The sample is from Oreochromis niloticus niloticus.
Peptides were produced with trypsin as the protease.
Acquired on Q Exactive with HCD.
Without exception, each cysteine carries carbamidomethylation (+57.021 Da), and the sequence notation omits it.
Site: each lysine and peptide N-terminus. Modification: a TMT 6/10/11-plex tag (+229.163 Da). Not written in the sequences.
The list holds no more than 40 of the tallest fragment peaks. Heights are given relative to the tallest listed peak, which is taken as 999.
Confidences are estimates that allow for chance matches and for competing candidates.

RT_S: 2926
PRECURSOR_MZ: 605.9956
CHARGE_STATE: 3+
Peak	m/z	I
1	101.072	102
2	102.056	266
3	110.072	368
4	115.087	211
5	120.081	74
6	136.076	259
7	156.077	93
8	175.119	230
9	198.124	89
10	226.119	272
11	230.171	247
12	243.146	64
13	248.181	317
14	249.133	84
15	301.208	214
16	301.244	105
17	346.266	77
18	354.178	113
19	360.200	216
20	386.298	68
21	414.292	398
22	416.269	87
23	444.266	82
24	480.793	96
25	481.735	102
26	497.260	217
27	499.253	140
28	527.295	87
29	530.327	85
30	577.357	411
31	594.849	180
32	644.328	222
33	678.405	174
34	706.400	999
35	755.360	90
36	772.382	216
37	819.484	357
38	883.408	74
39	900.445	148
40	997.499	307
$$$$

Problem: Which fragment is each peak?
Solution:
immonium Q: 101.072
immonium E: 102.056
immonium H: 110.072
immonium F: 120.081
immonium Y: 136.076
y1: 175.119
internal PQ-CO: 198.124
internal PQ: 226.119
cleaved tag: 230.171
y4 2+: 249.133
b1: 301.208
internal PQQ: 354.178
y3: 360.200
a2: 386.298
b2: 414.292
y4: 497.260
y8 2+: 499.253
b3: 577.357
y5: 644.328
a4: 678.405
b4: 706.400
y6-NH3: 755.360
y6: 772.382
b5: 819.484
y7: 900.445
y8: 997.499

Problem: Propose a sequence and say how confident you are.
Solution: AIYELPQQFHGQR, 0.99

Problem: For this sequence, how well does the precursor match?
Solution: The deviation from the calculated m/z of 605.9950 is +1.1 ppm.

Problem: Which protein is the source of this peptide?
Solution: calpain-2 (CAPN11, I3JJX0), residues 429 to 441.

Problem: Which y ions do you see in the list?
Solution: y1, y3, y4, y5, y6, y7 and y8.